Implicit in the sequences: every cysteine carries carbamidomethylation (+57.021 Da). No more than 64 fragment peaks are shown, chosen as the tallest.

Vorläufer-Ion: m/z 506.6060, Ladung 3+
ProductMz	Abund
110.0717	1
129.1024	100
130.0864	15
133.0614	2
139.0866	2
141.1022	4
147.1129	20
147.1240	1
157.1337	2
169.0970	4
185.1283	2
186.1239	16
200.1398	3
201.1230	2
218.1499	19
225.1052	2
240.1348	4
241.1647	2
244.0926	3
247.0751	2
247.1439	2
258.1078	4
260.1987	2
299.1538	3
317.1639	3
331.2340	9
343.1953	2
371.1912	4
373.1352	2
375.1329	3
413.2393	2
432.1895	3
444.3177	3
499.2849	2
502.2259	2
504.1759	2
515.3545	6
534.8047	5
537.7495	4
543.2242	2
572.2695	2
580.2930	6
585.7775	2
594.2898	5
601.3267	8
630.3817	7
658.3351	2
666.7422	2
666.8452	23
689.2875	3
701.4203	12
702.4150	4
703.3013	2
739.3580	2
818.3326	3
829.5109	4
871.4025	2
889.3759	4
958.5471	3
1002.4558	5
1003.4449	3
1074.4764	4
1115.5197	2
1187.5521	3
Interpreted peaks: 147.1129: y1 +K | 218.1499: y2 +A | 331.2340: y3 +L | 444.3177: y4 +I | 515.3545: y5 +A | 630.3817: y6 +D | 701.4203: y7 +A | 829.5109: y8 +K | 958.5471: y9 +E | 601.3267: y11²⁺ +DQ | 666.8452: y12²⁺ +M | 186.1239: b2 +GK | 317.1639: b3 +M | 432.1895: b4 +D | 689.2875: b6 +QE | 1003.4449: b9 +KAD | 502.2259: b9²⁺ | 1074.4764: b10 +A | 537.7495: b10²⁺ | 594.2898: b11²⁺ +I | 129.1024: y1-H2O | 130.0864: y1-NH3 | 200.1398: y2-H2O | 201.1230: y2-NH3 | 534.8047: y10-H2O²⁺ | 658.3351: y12-NH3²⁺ | 169.0970: b2-NH3 | 299.1538: b3-H2O | 543.2242: b5-NH3 | 871.4025: b8-NH3 | 585.7775: b11-NH3²⁺ | 157.1337: internal-AI-CO | 185.1283: internal-AI | 244.0926: internal-DQ | 247.0751: internal-MD | 258.1078: internal-QE | 371.1912: internal-ADAI | 373.1352: internal-DQE | 375.1329: internal-MDQ | 413.2393: internal-DAIL | 504.1759: internal-MDQE
Candidate peptides:
1) GKMDQEKADAILAK (prob. 99%)
Elemental formula: C64H112N18O22S | Theoretical neutral mass: 1516.7919 Da | Cleavages seen: 12 of 13 | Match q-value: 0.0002 | Protein: 3-hydroxybutyryl-CoA dehydrogenase (ANACAC_00254, B0M9N2) | Species: Anaerostipes caccae | Observed mass: 1516.796 Da | Order not fixed by the main ion series: G1-K2

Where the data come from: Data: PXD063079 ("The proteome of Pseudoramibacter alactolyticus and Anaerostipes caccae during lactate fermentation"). The study covers Anaerostipes caccae and Pseudoramibacter alactolyticus. Sample details: material: cells; time: mid-exponential phase. Protease for the digest: trypsin. Peptides were fragmented with HCD and the spectra were recorded on Q Exactive.